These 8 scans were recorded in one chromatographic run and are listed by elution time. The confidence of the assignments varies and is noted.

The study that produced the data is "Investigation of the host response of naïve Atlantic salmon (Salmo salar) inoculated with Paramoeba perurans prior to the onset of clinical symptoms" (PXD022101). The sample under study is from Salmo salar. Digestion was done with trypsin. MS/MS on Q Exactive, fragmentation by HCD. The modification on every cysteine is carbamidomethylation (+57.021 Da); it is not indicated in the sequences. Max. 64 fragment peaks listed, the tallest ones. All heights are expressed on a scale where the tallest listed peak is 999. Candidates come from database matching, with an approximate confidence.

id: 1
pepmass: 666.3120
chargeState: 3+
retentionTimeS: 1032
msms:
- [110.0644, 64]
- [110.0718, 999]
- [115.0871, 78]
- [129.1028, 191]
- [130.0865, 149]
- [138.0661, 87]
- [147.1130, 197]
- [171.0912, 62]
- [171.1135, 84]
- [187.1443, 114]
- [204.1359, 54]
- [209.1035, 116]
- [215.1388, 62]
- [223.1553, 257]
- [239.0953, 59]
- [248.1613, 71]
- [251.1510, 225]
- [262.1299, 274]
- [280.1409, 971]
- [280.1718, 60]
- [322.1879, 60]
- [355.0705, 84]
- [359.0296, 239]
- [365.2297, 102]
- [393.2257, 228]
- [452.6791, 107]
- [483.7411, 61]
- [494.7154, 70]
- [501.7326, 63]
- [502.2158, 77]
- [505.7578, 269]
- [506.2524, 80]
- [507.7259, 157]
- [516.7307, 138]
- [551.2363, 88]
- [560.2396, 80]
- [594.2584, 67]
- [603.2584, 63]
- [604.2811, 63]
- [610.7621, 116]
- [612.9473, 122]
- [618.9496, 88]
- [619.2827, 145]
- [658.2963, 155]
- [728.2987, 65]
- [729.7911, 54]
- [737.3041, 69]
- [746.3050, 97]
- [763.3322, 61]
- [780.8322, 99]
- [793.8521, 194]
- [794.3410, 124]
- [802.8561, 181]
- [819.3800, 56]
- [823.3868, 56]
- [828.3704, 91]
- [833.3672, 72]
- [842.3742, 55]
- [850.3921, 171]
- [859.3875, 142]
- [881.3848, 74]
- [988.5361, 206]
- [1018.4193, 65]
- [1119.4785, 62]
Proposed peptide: AAHLLGGETDHSHTLQSGK, carrying a potassium ion in place of a proton (+37.956 Da) at an undetermined site 40%
Precursor neutral mass: 1995.914 Da
Interpreted peaks:
110.0718 immonium H
115.0871 a2
129.1028 y1-H2O
130.0865 y1-NH3
147.1130 y1
171.1135 int LG
187.1443 int TL-CO
204.1359 y2
209.1035 int AH
215.1388 int TL
223.1553 int HL-CO
251.1510 int HL
262.1299 b3-H2O
280.1409 b3
322.1879 int AHL
365.2297 a4
393.2257 b4
502.2158 b10++
737.3041 y14-H2O++
746.3050 y14++
793.8521 y15-H2O++
794.3410 y15-NH3++
802.8561 y15++
850.3921 y16-H2O++
859.3875 y16++

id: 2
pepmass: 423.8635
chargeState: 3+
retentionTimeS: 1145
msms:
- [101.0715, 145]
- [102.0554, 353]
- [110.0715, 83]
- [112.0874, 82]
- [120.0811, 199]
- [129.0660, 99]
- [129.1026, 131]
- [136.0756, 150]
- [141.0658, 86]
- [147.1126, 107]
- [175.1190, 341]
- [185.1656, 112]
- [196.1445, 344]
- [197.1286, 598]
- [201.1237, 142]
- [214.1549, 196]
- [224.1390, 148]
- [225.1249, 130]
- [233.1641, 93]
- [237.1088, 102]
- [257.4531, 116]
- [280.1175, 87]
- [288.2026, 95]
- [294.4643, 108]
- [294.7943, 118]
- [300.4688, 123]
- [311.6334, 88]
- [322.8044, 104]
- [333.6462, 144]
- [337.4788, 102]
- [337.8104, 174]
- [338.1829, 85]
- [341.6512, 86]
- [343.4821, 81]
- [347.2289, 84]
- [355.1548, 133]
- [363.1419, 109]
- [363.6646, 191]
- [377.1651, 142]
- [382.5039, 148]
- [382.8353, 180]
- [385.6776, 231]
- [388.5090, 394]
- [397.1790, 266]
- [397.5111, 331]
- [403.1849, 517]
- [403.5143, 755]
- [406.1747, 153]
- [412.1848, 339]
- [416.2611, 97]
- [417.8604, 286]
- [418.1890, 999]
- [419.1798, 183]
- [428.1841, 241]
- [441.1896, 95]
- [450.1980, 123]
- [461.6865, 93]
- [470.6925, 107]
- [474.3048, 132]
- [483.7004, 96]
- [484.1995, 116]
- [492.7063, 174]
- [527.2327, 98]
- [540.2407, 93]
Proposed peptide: QLEENTTQLR with a calcium ion in place of two protons (+37.947 Da); the site is not settled 35%
Precursor neutral mass: 1268.569 Da
Interpreted peaks:
101.0715 a1
102.0554 immonium E
112.0874 immonium R-NH3
175.1190 y1
214.1549 a2
224.1390 b2-H2O
225.1249 b2-NH3
288.2026 y2
300.4688 y7+++
343.4821 y8+++
416.2611 y3
417.8604 parent-H2O+++
418.1890 parent-NH3+++
441.1896 y7-H2O++
450.1980 y7++

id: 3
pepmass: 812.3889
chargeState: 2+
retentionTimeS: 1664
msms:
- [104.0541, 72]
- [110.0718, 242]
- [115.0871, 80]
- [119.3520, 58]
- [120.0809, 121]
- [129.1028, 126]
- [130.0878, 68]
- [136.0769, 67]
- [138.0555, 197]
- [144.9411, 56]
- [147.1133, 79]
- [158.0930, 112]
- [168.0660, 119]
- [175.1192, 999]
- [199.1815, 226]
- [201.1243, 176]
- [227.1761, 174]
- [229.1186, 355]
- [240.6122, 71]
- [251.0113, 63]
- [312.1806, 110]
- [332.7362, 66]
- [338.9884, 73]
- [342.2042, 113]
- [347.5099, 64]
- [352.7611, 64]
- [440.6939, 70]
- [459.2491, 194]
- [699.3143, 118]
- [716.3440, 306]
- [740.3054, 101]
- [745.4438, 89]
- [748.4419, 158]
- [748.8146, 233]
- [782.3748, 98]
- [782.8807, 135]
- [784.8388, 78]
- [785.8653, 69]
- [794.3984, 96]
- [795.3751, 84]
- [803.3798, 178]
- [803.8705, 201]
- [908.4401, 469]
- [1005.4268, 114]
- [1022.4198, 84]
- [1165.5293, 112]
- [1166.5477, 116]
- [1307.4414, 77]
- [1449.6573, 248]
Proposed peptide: ILLQESSDQEFHR, carrying a sodium ion in place of a proton (+21.982 Da) at an undetermined site 90%
Precursor neutral mass: 1622.763 Da
Interpreted peaks:
110.0718 immonium H
120.0809 immonium F
158.0930 y1-NH3
175.1192 y1
199.1815 a2
227.1761 b2
312.1806 y2
459.2491 y3
699.3143 y11++
716.3440 y5
803.3798 parent-H2O++
803.8705 parent-NH3++
908.4401 b8
1005.4268 y8
1165.5293 b10
1449.6573 b12

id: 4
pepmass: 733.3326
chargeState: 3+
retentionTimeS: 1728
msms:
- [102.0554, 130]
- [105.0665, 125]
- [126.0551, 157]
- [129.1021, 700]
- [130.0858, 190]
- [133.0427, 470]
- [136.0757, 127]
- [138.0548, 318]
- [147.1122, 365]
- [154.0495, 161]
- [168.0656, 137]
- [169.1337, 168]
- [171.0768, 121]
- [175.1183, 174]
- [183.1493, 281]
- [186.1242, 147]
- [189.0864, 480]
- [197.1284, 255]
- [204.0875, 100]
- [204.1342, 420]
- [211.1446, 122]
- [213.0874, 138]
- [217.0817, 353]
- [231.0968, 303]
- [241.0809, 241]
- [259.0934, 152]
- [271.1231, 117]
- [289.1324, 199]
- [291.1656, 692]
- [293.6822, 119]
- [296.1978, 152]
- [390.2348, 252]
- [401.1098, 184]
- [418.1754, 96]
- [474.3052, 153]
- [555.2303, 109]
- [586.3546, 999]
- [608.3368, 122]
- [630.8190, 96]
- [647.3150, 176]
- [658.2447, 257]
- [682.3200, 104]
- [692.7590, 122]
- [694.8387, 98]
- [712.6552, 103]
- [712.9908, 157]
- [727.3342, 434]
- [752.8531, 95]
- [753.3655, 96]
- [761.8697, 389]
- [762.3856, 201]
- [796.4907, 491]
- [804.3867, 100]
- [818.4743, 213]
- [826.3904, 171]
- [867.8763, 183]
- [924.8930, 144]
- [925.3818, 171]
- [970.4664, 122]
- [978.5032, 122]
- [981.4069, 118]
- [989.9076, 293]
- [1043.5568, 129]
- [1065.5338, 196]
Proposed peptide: no confident match
Precursor neutral mass: 2196.976 Da

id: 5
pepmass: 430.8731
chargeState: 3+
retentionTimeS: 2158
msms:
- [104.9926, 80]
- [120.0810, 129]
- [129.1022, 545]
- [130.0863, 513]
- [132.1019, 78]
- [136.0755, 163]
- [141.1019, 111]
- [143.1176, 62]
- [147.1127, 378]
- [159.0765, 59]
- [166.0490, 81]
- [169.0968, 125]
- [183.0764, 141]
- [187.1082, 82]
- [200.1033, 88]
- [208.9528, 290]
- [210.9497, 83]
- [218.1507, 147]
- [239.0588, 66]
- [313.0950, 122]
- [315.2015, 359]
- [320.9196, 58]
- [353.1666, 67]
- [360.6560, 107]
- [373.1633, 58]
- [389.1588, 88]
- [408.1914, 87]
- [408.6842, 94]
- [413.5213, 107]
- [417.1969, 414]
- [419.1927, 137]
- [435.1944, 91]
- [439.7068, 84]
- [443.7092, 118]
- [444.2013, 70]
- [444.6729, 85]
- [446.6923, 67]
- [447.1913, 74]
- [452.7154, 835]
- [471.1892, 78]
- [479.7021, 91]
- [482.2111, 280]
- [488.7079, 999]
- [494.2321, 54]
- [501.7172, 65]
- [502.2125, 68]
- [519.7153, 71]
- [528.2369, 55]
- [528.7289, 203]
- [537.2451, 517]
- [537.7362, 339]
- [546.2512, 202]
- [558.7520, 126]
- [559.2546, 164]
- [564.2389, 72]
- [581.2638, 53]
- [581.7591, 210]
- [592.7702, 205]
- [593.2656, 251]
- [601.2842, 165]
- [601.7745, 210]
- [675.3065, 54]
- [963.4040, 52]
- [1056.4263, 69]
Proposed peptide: AQSFIYIDPAK with a calcium ion in place of two protons (+37.947 Da); the site is not settled 90%
Precursor neutral mass: 1289.597 Da
Interpreted peaks:
120.0810 immonium F
129.1022 y1-H2O
130.0863 y1-NH3
136.0755 immonium Y
147.1127 y1
183.0764 b2-NH3
200.1033 b2
218.1507 y2
315.2015 y3
494.2321 y8-NH3++
537.2451 y9-H2O++
537.7362 y9-NH3++
546.2512 y9++
564.2389 y5-NH3
581.2638 y5
601.2842 y10-H2O++
601.7745 y10-NH3++
1056.4263 b9-NH3

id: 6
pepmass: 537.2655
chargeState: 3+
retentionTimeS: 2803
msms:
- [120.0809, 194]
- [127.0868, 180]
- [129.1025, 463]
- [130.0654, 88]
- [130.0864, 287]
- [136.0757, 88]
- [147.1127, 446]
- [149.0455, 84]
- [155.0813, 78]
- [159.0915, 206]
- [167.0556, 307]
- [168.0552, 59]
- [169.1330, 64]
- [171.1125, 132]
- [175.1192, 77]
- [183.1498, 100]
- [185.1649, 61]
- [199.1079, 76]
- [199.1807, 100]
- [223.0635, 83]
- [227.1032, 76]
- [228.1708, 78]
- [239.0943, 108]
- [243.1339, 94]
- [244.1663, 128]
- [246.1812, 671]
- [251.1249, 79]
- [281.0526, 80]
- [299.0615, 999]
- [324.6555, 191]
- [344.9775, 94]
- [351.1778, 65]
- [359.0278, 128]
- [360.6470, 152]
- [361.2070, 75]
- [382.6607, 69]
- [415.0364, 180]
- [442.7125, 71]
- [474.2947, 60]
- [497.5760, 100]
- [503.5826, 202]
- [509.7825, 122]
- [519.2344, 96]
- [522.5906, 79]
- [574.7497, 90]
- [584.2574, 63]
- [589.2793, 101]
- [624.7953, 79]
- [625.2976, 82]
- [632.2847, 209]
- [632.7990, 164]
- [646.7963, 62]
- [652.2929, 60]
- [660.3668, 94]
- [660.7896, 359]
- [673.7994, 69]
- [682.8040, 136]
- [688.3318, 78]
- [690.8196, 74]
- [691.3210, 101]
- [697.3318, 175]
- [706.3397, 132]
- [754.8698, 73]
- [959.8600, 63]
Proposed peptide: TPELVADSVWIDVK with a calcium ion in place of two protons (+37.947 Da); the site is not settled 90%
Precursor neutral mass: 1608.775 Da
Interpreted peaks:
129.1025 y1-H2O
130.0864 y1-NH3
147.1127 y1
159.0915 immonium W
171.1125 a2
199.1079 b2
228.1708 y2-H2O
246.1812 y2
361.2070 y3
474.2947 y4
503.5826 y13+++
660.3668 y5
697.3318 y12-H2O++
706.3397 y12++
754.8698 y13++

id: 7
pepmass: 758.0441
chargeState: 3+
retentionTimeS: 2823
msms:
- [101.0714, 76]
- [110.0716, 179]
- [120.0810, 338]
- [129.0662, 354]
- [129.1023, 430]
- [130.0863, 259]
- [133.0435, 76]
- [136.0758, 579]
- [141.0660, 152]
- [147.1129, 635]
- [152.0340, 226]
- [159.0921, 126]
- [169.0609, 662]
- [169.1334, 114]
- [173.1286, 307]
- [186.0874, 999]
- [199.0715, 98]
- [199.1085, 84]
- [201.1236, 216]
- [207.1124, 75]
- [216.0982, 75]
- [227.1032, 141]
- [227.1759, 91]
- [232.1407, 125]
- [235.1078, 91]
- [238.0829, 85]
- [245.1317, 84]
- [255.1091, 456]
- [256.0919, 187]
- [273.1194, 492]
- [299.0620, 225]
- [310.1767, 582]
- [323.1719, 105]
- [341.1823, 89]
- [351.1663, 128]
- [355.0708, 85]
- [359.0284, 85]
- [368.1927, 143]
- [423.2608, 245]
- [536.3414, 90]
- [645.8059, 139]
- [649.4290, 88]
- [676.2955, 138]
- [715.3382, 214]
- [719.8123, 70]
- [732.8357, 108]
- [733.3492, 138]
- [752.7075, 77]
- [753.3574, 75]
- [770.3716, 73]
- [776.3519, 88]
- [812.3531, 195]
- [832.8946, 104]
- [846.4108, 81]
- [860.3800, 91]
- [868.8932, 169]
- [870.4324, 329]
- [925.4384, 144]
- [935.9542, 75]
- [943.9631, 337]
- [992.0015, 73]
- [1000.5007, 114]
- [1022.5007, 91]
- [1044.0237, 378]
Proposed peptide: GQSLFSLATQSHDNDLLLYK + a sodium ion in place of a proton (+21.982 Da) (site open) 90%
Precursor neutral mass: 2271.110 Da
Interpreted peaks:
101.0714 immonium Q
110.0716 immonium H
120.0810 immonium F
129.1023 y1-H2O
130.0863 y1-NH3
136.0758 immonium Y
147.1129 y1
169.0609 b2-NH3
173.1286 int SL-CO
186.0874 b2
201.1236 int SL
207.1124 int FS-CO
216.0982 int QS
227.1759 int LL
235.1078 int FS
255.1091 b3-H2O
256.0919 b3-NH3
273.1194 b3
310.1767 y2
368.1927 b4-H2O
423.2608 y3
536.3414 y4
649.4290 y5
770.3716 y13++
812.3531 b15++
860.3800 b16-NH3++
868.8932 b16++
870.4324 y15++
925.4384 b17++
943.9631 y16++
992.0015 y17-NH3++
1000.5007 y17++
1044.0237 y18++

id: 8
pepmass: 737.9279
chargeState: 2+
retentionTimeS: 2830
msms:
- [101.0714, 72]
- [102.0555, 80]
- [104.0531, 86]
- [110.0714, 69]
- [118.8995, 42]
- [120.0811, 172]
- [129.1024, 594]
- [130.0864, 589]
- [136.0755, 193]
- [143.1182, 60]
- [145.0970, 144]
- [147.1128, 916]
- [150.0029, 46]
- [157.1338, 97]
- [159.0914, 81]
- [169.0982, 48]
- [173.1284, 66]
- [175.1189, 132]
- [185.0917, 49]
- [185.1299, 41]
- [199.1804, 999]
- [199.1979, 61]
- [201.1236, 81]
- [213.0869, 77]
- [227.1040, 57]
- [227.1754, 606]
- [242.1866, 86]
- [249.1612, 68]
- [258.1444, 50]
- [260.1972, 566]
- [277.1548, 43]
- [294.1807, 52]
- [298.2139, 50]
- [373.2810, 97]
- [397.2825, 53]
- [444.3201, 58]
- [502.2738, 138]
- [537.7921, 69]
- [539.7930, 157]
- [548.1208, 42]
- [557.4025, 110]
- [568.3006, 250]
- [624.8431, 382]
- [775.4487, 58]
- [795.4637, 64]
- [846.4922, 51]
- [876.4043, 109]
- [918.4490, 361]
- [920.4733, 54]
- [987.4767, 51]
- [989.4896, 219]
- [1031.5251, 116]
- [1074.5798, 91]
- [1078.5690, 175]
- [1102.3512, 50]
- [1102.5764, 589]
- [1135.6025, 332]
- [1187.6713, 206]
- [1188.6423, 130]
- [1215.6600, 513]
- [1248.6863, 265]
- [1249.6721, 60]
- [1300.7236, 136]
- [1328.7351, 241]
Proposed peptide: LILGPGETDIALLK + a sodium ion in place of a proton (+21.982 Da) (site open) 90%
Precursor neutral mass: 1473.841 Da
Interpreted peaks:
102.0555 immonium E
129.1024 y1-H2O
130.0864 y1-NH3
147.1128 y1
157.1338 int IA-CO
185.1299 int IA
199.1804 a2
227.1754 b2
242.1866 y2-H2O
260.1972 y2
298.2139 int IAL
373.2810 y3
397.2825 b4
444.3201 y4
539.7930 y10++
557.4025 y5
568.3006 y11++
624.8431 y12++
795.4637 y7
918.4490 b9
1031.5251 b10
1074.5798 a11
1078.5690 y10
1102.5764 b11
1135.6025 y11
1187.6713 a12
1215.6600 b12
1248.6863 y12
1328.7351 b13